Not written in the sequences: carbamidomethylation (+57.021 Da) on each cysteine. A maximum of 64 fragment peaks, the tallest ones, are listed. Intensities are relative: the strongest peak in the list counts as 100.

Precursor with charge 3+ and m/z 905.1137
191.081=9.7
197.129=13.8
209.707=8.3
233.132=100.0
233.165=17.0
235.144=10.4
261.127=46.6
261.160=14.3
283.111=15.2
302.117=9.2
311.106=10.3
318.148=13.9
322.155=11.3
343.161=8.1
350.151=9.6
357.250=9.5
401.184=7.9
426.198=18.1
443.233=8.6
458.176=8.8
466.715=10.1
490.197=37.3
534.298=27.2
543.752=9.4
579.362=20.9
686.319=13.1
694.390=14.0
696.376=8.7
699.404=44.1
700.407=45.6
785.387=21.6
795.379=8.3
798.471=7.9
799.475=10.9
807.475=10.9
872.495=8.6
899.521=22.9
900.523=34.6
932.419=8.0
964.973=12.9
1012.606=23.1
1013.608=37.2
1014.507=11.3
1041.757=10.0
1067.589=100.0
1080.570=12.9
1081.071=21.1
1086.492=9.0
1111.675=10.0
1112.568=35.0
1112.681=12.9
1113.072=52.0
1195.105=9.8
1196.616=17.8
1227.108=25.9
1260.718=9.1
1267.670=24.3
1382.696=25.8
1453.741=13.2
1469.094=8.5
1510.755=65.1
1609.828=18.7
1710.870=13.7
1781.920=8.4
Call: M[Oxidation]LGGDPVVM[Oxidation]ATVGADAEPYLDYLRK (confidence 0.99)
Modifications: oxidation on M1 and oxidation on M9 | Formula: C119H189N29O39S2 | Theoretical neutral mass: 2712.3139 Da | Mass error: +2.0 ppm | Matched intensity: 63% | Protein's organism: Cupriavidus necator | Neutral mass: 2712.319 Da | Order not fixed by the main ion series: M1-L2, G4-D5, P6-V7, A16-E17, P18-Y19, Y22-K25
Ions assigned: {"197.129": "b2-CH4SO", "233.132": "a2", "261.127": "b2", "318.148": "b3", "343.161": "internal LGGD", "426.198": "b5-CH4SO", "443.233": "internal PVVM[Oxidation]", "490.197": "b5", "534.298": "y8²⁺", "579.362": "y4", "686.319": "b7", "694.390": "y5", "785.387": "b8", "807.475": "y6", "932.419": "b9", "964.973": "y17²⁺", "1014.507": "y18²⁺", "1067.589": "y8", "1080.570": "y20-CH4SO²⁺", "1081.071": "y20-CH4SO²⁺ isotope", "1086.492": "b11-H2O", "1112.568": "y20²⁺", "1113.072": "y20²⁺ isotope", "1195.105": "y23-CH4SO²⁺", "1227.108": "y23²⁺", "1267.670": "y10", "1382.696": "y11", "1453.741": "y12", "1510.755": "y13", "1609.828": "y14", "1710.870": "y15", "1781.920": "y16"}

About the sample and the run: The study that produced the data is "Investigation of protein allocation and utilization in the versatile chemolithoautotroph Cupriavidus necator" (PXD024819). Taxonomy: Cupriavidus necator H16. Sample details: strain: H16 (DSM 428); genome: GCA_000009285.2; material: whole cells; setting: chemostat steady state; medium: minimal medium, ammonium limitation (fructose carbon source); dilution rate: 0.25 per hour. Proteins were cut into peptides with trypsin. Fragment spectra were generated by HCD and measured on Q Exactive HF.